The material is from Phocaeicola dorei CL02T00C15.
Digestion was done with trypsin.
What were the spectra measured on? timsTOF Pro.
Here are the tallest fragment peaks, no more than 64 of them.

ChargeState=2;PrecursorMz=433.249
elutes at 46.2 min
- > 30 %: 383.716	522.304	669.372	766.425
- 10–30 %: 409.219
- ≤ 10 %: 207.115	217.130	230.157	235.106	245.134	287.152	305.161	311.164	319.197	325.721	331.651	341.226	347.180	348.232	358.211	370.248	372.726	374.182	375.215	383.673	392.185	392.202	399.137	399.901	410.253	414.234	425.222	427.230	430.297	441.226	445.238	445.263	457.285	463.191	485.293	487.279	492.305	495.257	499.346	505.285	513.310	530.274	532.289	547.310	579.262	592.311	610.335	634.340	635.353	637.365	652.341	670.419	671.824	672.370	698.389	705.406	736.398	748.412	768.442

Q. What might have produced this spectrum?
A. VPFISFR
Chance of being right: 0.99
Next best: nothing close

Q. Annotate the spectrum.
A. y3 (409.219); y4 (522.304); y5 (669.372); y6 (766.425); y6^2 (383.716); b4 (457.285); y2-NH3 (305.161); y5-NH3 (652.341); y6-H2O (748.412); int(SF-CO) (207.115); int(SF) (235.106); int(PFI) (358.211); int(FISF) (495.257); int(PFISF) (592.311)

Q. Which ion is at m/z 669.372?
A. The peak at m/z 669.372 belongs to y5, i.e. the last 5 residues (FISFR), charge 1+.

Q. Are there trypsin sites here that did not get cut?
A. No, none.

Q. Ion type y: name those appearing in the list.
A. y3, y4, y5 and y6.

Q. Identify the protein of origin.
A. adenosylhomocysteine nucleosidase (FSA04_16540, A0A5C6K6K5), residues 184 to 190; the same sequence is also encoded elsewhere (other genes: 2).